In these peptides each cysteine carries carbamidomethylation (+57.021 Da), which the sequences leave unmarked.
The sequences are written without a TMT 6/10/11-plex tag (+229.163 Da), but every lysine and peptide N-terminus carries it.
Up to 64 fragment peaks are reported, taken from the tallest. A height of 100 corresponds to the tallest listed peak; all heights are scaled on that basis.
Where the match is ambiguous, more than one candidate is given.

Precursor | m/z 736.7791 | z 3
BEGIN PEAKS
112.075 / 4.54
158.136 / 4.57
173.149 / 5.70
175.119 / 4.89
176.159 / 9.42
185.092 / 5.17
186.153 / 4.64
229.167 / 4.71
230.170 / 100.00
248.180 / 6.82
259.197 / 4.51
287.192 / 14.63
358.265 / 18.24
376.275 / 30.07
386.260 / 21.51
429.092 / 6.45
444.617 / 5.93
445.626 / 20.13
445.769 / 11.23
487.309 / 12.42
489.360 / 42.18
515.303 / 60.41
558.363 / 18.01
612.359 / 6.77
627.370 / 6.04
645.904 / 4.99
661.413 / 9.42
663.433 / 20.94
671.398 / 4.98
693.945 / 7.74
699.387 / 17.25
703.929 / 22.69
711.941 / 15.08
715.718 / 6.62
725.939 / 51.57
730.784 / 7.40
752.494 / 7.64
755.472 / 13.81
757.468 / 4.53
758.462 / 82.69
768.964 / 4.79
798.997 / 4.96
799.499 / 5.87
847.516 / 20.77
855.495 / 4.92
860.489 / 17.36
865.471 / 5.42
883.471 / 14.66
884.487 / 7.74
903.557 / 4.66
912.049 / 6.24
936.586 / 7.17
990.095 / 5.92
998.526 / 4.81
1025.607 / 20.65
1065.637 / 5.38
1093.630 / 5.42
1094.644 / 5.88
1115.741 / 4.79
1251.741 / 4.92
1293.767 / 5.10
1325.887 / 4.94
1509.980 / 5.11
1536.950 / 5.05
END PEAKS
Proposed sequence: GVEPSPSPIKPGDIK (99%)
Modified residues: only the fixed ones; Calculated monoisotopic mass: 2207.3134 Da; Mass error: +0.9 ppm; Bond coverage: 11 of 14; Protein match: Ubiquitin recognition factor in ER-associated degradation protein 1 (Ufd1, Q9ES53); Species: Rattus norvegicus; Observed mass: 2207.315 Da; Residues whose order the peaks leave open: P6-S7, P8-I9, G12-D13
Ions assigned: internal PS at 185.092 | tag ion at 230.170 | a1 at 259.197 | b1 at 287.192 | a2 at 358.265 | y1 at 376.275 | b2 at 386.260 | a3 at 487.309 | y2 at 489.360 | b3 at 515.303 | y6++ at 558.363 | b4 at 612.359 | internal KPGD at 627.370 | y4 at 661.413 | y8++ at 663.433 | a5 at 671.398 | b5 at 699.387 | b10++ at 725.939 | y10++ at 755.472 | y5 at 758.462 | y11++ at 798.997 | y11++ M+1 at 799.499 | y12++ at 847.516 | b13++ at 860.489 | b7-H2O at 865.471 | b7 at 883.471

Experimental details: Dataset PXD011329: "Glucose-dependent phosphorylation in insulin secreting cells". Sample source (organism): Rattus norvegicus. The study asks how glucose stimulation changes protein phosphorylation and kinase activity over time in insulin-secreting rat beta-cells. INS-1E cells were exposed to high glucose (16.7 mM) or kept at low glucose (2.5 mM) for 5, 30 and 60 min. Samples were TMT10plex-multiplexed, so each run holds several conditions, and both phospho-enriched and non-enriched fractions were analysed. Sample details: strain: INS-1E; material: cell lysate; medium: Krebs-Ringer bicarbonate HEPES buffer; multiplexed conditions: high glucose 16.7 mM and low glucose 2.5 mM at 5, 30 and 60 min. Digested with trypsin. The peptides were measured on LTQ Orbitrap Elite.